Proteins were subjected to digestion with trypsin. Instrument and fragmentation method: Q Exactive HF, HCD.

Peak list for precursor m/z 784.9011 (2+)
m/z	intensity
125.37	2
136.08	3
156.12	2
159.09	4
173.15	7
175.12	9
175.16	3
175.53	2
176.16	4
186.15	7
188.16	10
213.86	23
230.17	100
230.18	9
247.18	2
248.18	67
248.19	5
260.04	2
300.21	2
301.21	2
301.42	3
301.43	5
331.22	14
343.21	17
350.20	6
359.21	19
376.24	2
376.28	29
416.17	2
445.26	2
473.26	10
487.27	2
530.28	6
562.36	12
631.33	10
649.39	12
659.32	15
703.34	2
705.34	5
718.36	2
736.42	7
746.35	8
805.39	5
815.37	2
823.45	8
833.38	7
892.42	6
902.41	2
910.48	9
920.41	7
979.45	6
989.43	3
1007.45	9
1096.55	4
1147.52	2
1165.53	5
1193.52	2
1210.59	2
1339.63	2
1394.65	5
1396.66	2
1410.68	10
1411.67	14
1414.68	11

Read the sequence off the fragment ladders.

The precursor has m/z 784.9011 and charge 2+, which gives a neutral mass of 1567.788 Da.

y-ion ladder, read starting at the C-terminus, from H2O plus a proton (19.018):
y1 376.28: +357.26 = K(+229.16)
y2 562.36: +186.08 = W
y3 649.39: +87.03 = S
y4 736.42: +87.03 = S
y5 823.45: +87.03 = S
y6 910.48: +87.03 = S
y(n) 1096.55: +186.07 = a mass that would fit W, or A + D, or E + G
y(n) 1210.59: +114.04 = N
Beyond the last y ion, up to the whole peptide (MH+): 358.20 = E with the terminal +229.16

b-ion series, N-terminus onward, starting at 1.007 (a proton):
b1 359.21: +358.20 = E with the terminal +229.16
b2 473.26: +114.05 = N
b3 530.28: +57.02 = G
b4 659.32: +129.04 = E
b5 746.35: +87.03 = S
b6 833.38: +87.03 = S
b7 920.41: +87.03 = S
b8 1007.45: +87.04 = S
b9 1193.52: +186.07 = W
Last b -> MH+ - H2O (whole peptide): 357.26 = K(+229.16)

The matching peptide is (tmt)-ENGESSSSWK(tmt); 1567.788 Da is its calculated mass.

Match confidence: 0.99
Peak assignments:
| m/z | ion |
|---|---|
| 376.28 | y1 |
| 562.36 | y2 |
| 649.39 | y3 |
| 736.42 | y4 |
| 823.45 | y5 |
| 910.48 | y6 |
| 1096.55 | y8 |
| 1210.59 | y9 |
| 359.21 | b1 |
| 473.26 | b2 |
| 530.28 | b3 |
| 659.32 | b4 |
| 746.35 | b5 |
| 833.38 | b6 |
| 920.41 | b7 |
| 1007.45 | b8 |
| 1193.52 | b9 |
| 815.37 | b6-18 |
| 902.41 | b7-18 |
| 989.43 | b8-18 |
| 331.22 | a1 |
| 445.26 | a2 |
| 631.33 | a4 |
| 718.36 | a5 |
| 805.39 | a6 |
| 892.42 | a7 |
| 979.45 | a8 |
| 1165.53 | a9 |
| 159.09 | imm. W |
| 230.17 | intact tag |